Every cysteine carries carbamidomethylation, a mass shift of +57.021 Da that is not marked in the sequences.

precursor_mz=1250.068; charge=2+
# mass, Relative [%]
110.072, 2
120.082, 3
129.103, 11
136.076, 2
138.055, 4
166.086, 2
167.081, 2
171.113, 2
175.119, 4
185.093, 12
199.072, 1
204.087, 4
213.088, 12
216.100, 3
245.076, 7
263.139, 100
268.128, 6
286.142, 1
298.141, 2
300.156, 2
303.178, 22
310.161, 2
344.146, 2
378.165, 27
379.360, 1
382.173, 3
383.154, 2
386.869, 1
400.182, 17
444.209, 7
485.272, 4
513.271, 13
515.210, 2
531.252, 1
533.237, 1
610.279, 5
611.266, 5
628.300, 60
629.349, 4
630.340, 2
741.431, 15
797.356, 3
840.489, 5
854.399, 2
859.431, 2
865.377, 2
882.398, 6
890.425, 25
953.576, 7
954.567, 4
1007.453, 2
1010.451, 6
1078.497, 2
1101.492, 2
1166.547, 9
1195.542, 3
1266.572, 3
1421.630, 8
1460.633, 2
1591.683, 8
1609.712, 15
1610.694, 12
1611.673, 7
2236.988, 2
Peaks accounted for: y1 166.086 | y2 263.139 | y3 378.165 | y8 890.425 | y10 1078.497 | b2 245.076 | b3 344.146 | b9 882.398 | b10 1010.451 | b12 1421.630 | b14 1609.712 | b20 2236.988 | b14-H2O 1591.683 | a9 854.399 | PS-H2O internal 167.081 | VA internal 171.113 | PS internal 185.093 | DP internal 213.088 | TN internal 216.100 | PSTN internal 400.182 | TNID internal 444.209 | imm(H) 110.072 | imm(F) 120.082
Leading candidate: EDVASGSVHQGK(bio)GMPSTNIDPF (0.40)
Precursor neutral mass: 2498.121 Da

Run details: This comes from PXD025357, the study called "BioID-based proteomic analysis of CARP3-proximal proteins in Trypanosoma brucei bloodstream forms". The sample was obtained from Trypanosoma brucei. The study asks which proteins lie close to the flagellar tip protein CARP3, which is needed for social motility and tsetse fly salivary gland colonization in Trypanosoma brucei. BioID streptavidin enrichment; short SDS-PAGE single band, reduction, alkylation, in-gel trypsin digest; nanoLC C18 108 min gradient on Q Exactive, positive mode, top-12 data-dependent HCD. The digestion used trypsin. Acquisition was done on Q Exactive. Where isotope peaks gave a fragment's charge, it was converted to its singly charged m/z.